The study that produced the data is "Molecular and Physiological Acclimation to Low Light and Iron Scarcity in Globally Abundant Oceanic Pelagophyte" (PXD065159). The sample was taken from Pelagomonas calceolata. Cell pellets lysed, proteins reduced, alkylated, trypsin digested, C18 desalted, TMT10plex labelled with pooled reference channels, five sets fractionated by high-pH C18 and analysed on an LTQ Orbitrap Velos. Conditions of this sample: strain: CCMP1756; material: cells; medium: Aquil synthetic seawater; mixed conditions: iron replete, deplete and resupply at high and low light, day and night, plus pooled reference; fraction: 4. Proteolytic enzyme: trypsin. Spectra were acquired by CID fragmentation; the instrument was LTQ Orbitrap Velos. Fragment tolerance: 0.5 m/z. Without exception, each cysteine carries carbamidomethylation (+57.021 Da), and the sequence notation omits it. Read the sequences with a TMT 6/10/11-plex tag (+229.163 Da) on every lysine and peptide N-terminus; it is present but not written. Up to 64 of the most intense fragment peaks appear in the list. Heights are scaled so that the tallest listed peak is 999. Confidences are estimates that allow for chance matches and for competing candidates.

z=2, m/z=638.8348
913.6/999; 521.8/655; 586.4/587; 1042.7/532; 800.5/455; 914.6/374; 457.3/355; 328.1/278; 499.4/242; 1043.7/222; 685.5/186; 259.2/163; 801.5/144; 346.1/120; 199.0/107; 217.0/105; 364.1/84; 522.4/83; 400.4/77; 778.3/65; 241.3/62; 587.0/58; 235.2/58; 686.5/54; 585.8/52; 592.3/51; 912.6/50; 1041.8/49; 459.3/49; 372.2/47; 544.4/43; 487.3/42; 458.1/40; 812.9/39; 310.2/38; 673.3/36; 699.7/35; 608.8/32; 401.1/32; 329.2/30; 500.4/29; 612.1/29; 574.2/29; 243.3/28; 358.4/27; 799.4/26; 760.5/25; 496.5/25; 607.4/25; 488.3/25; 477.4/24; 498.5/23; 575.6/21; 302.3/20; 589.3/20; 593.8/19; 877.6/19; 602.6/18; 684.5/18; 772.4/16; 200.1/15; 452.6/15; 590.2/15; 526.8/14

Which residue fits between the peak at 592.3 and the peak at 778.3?
Spacing 186.0 -> tryptophan (W), residue mass 186.1.

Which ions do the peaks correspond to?
- 235.2: y2
- 346.1: y3-H2O
- 364.1: y3
- 400.4: b2
- 459.3: y4-H2O
- 477.4: y4
- 499.4: b3
- 500.4: b3 13C
- 592.3: y5
- 685.5: b4
- 686.5: b4 13C
- 778.3: y6
- 800.5: b5
- 801.5: b5 13C
- 913.6: b6
- 914.6: b6 13C
- 1042.7: b7
- 1043.7: b7 13C

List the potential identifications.
AVVWDIEES
Match confidence: 99%

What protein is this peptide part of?
U6 snRNA-associated Sm-like protein LSm1 (LSM1, A0A6S8SMM2), residues 173 to 181.

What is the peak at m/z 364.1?
Ion: y3. m/z: 364.1. Corresponds to the last 3 residues (EES), charge 1+.

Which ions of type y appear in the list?
y2, y3, y4, y5 and y6.

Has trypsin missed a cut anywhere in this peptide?
None.